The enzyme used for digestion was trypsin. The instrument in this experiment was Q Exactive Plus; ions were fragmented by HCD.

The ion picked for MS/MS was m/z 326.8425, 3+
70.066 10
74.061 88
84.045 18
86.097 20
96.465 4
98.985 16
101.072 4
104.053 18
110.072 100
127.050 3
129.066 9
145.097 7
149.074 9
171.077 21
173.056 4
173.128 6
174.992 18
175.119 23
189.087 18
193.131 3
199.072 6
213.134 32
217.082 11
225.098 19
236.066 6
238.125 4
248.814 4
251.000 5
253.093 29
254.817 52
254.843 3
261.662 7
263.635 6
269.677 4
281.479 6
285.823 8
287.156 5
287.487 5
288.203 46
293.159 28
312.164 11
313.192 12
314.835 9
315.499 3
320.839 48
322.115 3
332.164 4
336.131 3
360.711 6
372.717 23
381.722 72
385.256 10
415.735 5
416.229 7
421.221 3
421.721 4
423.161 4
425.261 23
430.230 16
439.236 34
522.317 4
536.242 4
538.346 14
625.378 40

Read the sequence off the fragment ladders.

Charge 3+ and m/z 326.8425 put the neutral mass of the precursor at 977.506 Da.

y ladder from the C-terminus, baseline water + proton = 19.018:
y1 175.119: +156.101 = R
y2 288.203: +113.084 = L/I
y3 425.261: +137.058 = H
y4 538.346: +113.085 = L/I
y5 625.378: +87.032 = S
Last y ion to whole peptide (MH+): 353.13 = residues not identified by this step

Putting the steps together: <gap 353.13>SLHLR. This is not a full sequence. Any L could be I.

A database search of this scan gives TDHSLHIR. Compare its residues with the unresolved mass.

353.13 Da is TDH, whose residues add up to 353.134.
Calculated mass 977.504 Da; observed 977.506 Da.

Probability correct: 99%
Annotation: a1 at 74.061; immonium L/I at 86.097; immonium H at 110.072; y1 at 175.119; a2 at 189.087; b2-H2O at 199.072; y3^2 at 213.134; b2 at 217.082; internal HS at 225.098; internal DH at 253.093; y6^3 at 254.817; y4^2 at 269.677; y2 at 288.203; y7^3 at 293.159; y5^2 at 313.192; precursor-H2O^3 at 320.839; b3-H2O at 336.131; y6-H2O^2 at 372.717; y6^2 at 381.722; b4-H2O at 423.161; y3 at 425.261; y7-H2O^2 at 430.230; y7^2 at 439.236; b5-H2O at 536.242; y4 at 538.346; y5 at 625.378